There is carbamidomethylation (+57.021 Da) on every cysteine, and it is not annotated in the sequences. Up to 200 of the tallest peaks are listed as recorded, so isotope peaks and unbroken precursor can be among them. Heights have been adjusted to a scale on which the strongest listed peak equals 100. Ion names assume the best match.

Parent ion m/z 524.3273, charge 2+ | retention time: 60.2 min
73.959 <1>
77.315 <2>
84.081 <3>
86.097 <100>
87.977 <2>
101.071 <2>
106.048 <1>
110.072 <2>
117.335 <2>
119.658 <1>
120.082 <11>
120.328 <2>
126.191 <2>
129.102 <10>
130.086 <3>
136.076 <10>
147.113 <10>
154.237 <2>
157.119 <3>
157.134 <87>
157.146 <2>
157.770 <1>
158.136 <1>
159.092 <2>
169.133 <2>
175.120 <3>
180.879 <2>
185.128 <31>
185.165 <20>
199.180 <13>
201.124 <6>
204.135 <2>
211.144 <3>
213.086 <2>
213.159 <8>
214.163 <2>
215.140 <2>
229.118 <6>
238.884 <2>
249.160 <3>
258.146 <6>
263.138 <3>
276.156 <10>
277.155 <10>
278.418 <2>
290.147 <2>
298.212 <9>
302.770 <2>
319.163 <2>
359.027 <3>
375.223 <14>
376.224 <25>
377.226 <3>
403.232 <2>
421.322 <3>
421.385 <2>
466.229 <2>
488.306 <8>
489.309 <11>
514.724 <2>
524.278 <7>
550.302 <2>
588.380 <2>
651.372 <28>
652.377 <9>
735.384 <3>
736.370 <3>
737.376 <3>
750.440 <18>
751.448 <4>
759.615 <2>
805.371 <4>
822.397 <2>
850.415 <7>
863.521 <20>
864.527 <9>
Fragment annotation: 147.113 = y1; 276.156 = y2; 375.223 = y3; 488.306 = y4; 651.372 = y5; 750.440 = y6; 863.521 = y7; 185.128 = b2; 298.212 = b3; 129.102 = y1-H2O; 130.086 = y1-NH3; 258.146 = y2-H2O; 157.134 = a2; 185.165 = int(LV-CO); 201.124 = int(VE-CO); 213.159 = int(LV); 229.118 = int(VE); 249.160 = int(YL-CO); 263.138 = int(VY); 277.155 = int(YL); 376.224 = int(LVY); 489.309 = int(ILVY); 84.081 = imm. K-NH3; 86.097 = imm. L/I; 136.076 = imm. Y; 158.136 = a2 isotope; 214.163 = int(LV) isotope; 377.226 = int(LVY) isotope; 652.377 = y5 isotope; 751.448 = y6 isotope; 864.527 = y7 isotope
Top candidate: AILVYLVEK, high
Molecular formula: C51H86N10O13
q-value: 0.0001
Source protein: Inactive glutathione S-transferase D3 (GstD3, Q9VG97)
Precursor neutral mass: 1046.640 Da

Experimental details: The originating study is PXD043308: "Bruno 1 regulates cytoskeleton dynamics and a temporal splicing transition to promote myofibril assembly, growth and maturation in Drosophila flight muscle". Organism of origin: Drosophila melanogaster. The sample was digested using trypsin. Instrument = Q Exactive HF; fragmentation = HCD.